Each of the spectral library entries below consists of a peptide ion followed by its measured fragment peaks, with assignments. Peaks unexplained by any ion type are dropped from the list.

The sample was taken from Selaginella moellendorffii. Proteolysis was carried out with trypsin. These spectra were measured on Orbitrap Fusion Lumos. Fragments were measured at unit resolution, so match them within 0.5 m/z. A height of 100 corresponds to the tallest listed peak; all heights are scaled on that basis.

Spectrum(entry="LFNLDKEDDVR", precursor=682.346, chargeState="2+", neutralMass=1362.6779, productMz=np.array([274.23, 375.27, 389.24, 470.55, 488.37, 504.38, 552.45, 603.52, 626.09, 633.45, 673.66, 761.55, 762.60, 860.62, 861.58, 876.59, 877.53, 975.76, 976.67, 989.76, 990.75, 1072.67, 1090.75, 1091.74, 1103.78, 1104.75]), height=np.array([32, 5, 2, 3, 2, 3, 15, 5, 11, 9, 18, 12, 5, 5, 2, 14, 6, 6, 3, 8, 3, 13, 100, 45, 8, 4]), assignment=["y2", "b3", "y3", "b4-H2O", "b4", "y4", "y9(2+)", "b5", "y10(2+)", "y5", "parent-H2O(2+)", "y6", "y6 13C", "b7", "b7 13C", "y7", "y7 13C", "b8", "b8 13C", "y8", "y8 13C", "b9-H2O", "b9", "b9 13C", "y9", "y9 13C"])
Certainty: 99%